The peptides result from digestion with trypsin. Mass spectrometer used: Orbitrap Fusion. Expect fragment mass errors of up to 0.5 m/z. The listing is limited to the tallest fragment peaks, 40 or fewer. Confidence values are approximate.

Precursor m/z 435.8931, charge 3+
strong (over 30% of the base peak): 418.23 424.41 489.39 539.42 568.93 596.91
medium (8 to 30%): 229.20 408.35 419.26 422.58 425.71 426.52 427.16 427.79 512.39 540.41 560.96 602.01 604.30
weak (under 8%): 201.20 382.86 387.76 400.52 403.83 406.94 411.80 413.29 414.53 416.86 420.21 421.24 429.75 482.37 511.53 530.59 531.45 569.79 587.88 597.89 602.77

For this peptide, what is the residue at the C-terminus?
R, that is, arginine.

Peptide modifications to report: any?
No reportable modification.

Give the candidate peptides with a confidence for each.
#1 LDNLTETDTKR (prob. 0.99)

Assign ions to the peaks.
{"201.20": "a2", "229.20": "b2", "425.71": "y7^2", "482.37": "y8^2", "539.42": "y9^2", "596.91": "y10^2"}

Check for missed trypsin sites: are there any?
1 (after K10).

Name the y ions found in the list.
y7, y8, y9 and y10.

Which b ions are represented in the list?
b2.